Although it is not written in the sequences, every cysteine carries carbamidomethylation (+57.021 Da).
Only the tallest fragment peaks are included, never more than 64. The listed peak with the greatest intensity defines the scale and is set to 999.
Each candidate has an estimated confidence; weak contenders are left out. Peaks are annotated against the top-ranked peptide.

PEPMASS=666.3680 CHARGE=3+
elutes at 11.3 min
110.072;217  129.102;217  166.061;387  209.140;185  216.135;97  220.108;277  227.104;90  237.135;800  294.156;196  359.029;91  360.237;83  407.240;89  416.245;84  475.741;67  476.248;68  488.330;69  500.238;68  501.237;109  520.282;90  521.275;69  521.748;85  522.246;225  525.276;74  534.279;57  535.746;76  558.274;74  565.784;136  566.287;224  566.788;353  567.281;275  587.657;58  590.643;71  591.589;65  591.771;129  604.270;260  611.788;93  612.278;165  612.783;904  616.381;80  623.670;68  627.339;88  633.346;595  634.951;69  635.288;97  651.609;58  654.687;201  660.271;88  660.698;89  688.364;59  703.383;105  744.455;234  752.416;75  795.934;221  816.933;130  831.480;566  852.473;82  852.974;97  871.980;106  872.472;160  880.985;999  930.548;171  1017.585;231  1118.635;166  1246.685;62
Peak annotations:
  360.237 y3 +GRK
  488.330 y4 +K
  744.455 y7 +GAQ
  831.480 y8 +S
  416.245 y8²⁺
  930.548 y9 +V
  1017.585 y10 +S
  1118.635 y11 +T
  1246.685 y12 +Q
  688.364 y13²⁺ +E
  752.416 y14²⁺ +K
  795.934 y15²⁺ +S
  852.473 y16²⁺ +L
  880.985 y17²⁺ +G
  587.657 y17³⁺
  633.346 y18³⁺ +H
  237.135 b2 +VH
  294.156 b3 +G
  407.240 b4 +L
  534.279 b10²⁺
  129.102 y1-H2O
  871.980 y17-H2O²⁺
  872.472 y17-NH3²⁺
  525.276 b10-H2O²⁺
  209.140 a2
  660.698 precursor-NH3³⁺
  216.135 internal SK
  110.072 imm. H
  852.974 y16²⁺ M+1
Assignment: VHGLSKEQTSVSGAQKGRK
Confidence: high, 99%
Chemical formula: C83H145N29O28
Explained intensity: 53%
From protein: Semenogelin-1 (SEMG1, P04279)
Protein's organism: Homo sapiens
Neutral mass: 1996.082 Da
Order not shown by the fragments: G13-Q15, G17-K19

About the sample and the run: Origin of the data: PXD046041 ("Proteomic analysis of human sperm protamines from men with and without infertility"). Source species: Homo sapiens. The study assesses protamine isoforms and post-translational modifications in human sperm to find how they differ in infertile men with reduced sperm motility or low sperm count. Sperm from fertile normozoospermic men, infertile asthenozoospermic men and infertile oligoasthenoteratozoospermic men were analysed by top-down and bottom-up LC-MS. These bottom-up runs digest gel-isolated protamine bands with trypsin, chymotrypsin or elastase. Cleaved with chymotrypsin. Mass spectrometer: Orbitrap Fusion Lumos.